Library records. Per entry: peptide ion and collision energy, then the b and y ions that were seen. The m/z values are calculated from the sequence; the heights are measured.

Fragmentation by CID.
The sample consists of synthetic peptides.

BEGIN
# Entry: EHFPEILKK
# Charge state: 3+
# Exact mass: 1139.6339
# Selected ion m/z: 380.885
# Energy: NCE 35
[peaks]
{147.113, 0.120} y1+
{194.650, 0.060} y3++
{207.592, 0.012} b3++
{251.192, 0.566} y4++
{267.109, 0.072} b2+
{275.208, 0.084} y2+
{315.713, 0.060} y5++
{320.640, 0.169} b5++
{364.239, 0.506} y6++
{388.292, 0.289} y3+
{414.177, 0.060} b3+
{433.724, 0.048} b7++
{437.773, 1.000} y7++
{497.771, 0.337} b8++
{501.376, 0.157} y4+
{506.303, 0.169} y8++
{511.230, 0.012} b4+
{630.419, 0.024} y5+
{640.273, 0.145} b5+
END

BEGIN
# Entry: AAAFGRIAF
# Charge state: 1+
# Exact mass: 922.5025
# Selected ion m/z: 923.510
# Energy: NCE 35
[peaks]
{361.187, 0.090} b4+
{418.208, 0.050} b5+
{506.309, 0.030} y4+
{563.330, 0.080} y5+
{574.310, 1.000} b6+
{687.394, 0.200} b7+
{710.398, 0.140} y6+
{758.431, 0.650} b8+
{781.436, 0.110} y7+
{852.473, 0.060} y8+
END

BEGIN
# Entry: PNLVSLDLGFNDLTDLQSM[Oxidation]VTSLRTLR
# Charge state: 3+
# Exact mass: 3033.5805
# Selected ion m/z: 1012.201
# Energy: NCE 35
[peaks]
{325.187, 0.070} b3+
{424.255, 0.050} b4+
{511.287, 0.020} b5+
{590.329, 0.020} y10++
{624.372, 0.030} b6+
{654.359, 0.010} y11++
{710.901, 0.080} y12++
{739.398, 0.070} b7+
{745.468, 0.010} y6+
{768.414, 0.020} y13++
{818.938, 0.040} y14++
{846.516, 0.010} y7+
{852.483, 0.060} b8+
{875.480, 0.090} y15++
{909.504, 0.030} b9+
{932.993, 0.110} y16++
{945.584, 0.020} y8+
{990.015, 0.190} y17++
{1056.572, 0.100} b10+
{1063.549, 0.230} y18++
{1092.619, 0.690} y9+
{1148.602, 0.390} y20++
{1170.615, 0.040} b11+
{1206.115, 0.500} y21++
{1262.657, 0.250} y22++
{1285.642, 0.030} b12+
{1306.173, 1.000} y23++
{1323.676, 0.060} b24++
{1355.708, 0.360} y24++
{1412.250, 0.180} y25++
{1420.794, 0.030} y12+
{1430.742, 0.040} b26++
END

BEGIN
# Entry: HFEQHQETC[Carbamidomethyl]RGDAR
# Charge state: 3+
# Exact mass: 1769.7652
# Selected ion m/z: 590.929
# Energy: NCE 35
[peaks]
{246.156, 0.270} y2+
{285.135, 0.070} b2+
{418.204, 0.020} y4+
{542.236, 0.010} b4+
{546.746, 0.020} y9++
{615.276, 0.030} y10++
{679.295, 0.070} b5+
{743.826, 0.270} y12++
{763.315, 1.000} b12++
{807.353, 0.010} b6+
{817.360, 0.230} y13++
{936.396, 0.010} b7+
END

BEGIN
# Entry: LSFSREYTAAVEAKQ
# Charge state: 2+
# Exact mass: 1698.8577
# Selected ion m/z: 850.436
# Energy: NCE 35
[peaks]
{275.171, 0.080} y2+
{346.208, 0.180} y3+
{442.219, 0.020} b7++
{475.251, 0.150} y4+
{528.261, 0.030} b9++
{555.277, 0.060} y10++
{563.780, 0.150} b10++
{574.320, 0.110} y5+
{591.325, 0.050} b5+
{613.314, 0.080} b11++
{633.328, 0.030} y11++
{645.357, 0.100} y6+
{676.844, 0.030} y12++
{677.836, 0.120} b12++
{713.354, 0.090} b13++
{716.394, 0.080} y7+
{720.367, 0.090} b6+
{750.378, 0.070} y13++
{777.402, 0.090} b14++
{793.894, 0.020} y14++
{817.441, 0.090} y8+
{883.431, 0.200} b7+
{980.505, 0.050} y9+
{984.479, 0.150} b8+
{1055.516, 0.350} b9+
{1109.547, 0.040} y10+
{1126.553, 0.580} b10+
{1225.621, 0.970} b11+
{1354.664, 0.960} b12+
{1425.701, 1.000} b13+
{1553.796, 0.200} b14+
END